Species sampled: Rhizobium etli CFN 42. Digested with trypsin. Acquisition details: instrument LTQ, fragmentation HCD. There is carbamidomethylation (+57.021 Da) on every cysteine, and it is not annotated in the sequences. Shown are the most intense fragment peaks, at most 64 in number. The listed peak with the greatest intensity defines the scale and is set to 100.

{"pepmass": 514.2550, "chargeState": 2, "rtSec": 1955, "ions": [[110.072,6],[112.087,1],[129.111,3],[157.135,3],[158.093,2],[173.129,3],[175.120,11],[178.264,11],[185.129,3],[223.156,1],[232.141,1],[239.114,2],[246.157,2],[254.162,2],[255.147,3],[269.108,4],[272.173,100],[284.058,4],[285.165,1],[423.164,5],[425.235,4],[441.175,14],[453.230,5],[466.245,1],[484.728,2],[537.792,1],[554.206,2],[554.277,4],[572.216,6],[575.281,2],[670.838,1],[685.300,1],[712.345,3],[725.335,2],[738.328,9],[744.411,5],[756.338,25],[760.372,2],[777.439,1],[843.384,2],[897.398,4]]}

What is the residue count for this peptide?
It contains 9 residues.

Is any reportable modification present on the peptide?
No reportable modification.

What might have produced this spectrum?
1. ALMHTSDPR | 99%

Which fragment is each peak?
175.120: y1
272.173: y2
575.281: y5
712.345: y6
843.384: y7
185.129: b2
453.230: b4
554.277: b5
756.338: b7
158.093: y1-NH3
254.162: y2-H2O
255.147: y2-NH3
738.328: b7-H2O
157.135: a2
425.235: a4
239.114: HT internal
269.108: MH internal
441.175: HTSD internal
110.072: immonium H
112.087: immonium R-NH3